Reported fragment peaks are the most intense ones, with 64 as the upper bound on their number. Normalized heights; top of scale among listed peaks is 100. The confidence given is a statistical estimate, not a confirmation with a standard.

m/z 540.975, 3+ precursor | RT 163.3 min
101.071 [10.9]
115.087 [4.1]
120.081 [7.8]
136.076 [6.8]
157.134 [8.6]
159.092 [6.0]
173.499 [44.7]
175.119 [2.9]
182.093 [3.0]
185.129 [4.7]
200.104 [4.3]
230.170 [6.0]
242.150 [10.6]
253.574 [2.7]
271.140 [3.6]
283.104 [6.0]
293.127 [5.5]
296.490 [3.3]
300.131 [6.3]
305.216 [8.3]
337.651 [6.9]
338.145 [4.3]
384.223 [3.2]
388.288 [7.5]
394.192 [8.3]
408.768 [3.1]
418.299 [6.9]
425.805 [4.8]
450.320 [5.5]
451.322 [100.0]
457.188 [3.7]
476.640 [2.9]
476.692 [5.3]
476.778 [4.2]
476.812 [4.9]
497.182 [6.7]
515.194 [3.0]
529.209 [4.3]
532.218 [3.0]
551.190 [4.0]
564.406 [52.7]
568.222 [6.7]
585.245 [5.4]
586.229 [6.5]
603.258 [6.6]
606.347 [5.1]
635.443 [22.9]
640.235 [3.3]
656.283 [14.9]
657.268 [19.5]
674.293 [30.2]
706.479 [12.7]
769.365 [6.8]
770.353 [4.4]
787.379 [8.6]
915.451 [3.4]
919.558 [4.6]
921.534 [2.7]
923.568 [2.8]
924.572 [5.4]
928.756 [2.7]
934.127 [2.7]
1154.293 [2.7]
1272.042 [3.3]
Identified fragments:
- 451.322: y(1)+
- 564.406: y(2)+
- 674.293: b(7)+
- 635.443: y(3)+
- 657.268: b(7)-NH3+
- 656.283: b(7)-H2O+
- 706.479: y(4)+
- 101.071: a(1)+
- 242.150: int LQ
- 787.379: b(8)+
- 157.134: int AL-CO
- 305.216: intact tag
- 769.365: b(8)-H2O+
- 603.258: b(6)+
- 586.229: b(6)-NH3+
- 300.131: b(3)+
- 283.104: b(3)-NH3+
- 585.245: b(6)-H2O+
- 185.129: int AL
- 770.353: b(8)-NH3+
- 200.104: int QA
- 271.140: int QAA
- 384.223: int AALQ
- 515.194: b(5)-NH3+
- 532.218: b(5)+
Peptide call: QGNMTAALQAALK(tmtpro)
Confidence in the match: 99%
Competing matches: none in contention
Mods: a TMTpro tag on K13 | Formula: C63[13C]7H122N18[15N]2O21S | Intensity explained: 62% | Species: Mus musculus | Neutral mass: 1619.903 Da | Order not fixed by the main ion series: Q1-N3, M4-T5

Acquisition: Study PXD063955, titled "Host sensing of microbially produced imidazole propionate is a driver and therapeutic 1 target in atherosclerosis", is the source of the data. The sample is from Mus musculus. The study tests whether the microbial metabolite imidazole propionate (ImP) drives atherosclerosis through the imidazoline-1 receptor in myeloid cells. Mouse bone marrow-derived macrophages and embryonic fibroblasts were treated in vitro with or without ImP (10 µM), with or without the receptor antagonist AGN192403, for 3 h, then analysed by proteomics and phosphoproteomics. Proteins were digested with trypsin. Instrument: Orbitrap Fusion, HCD.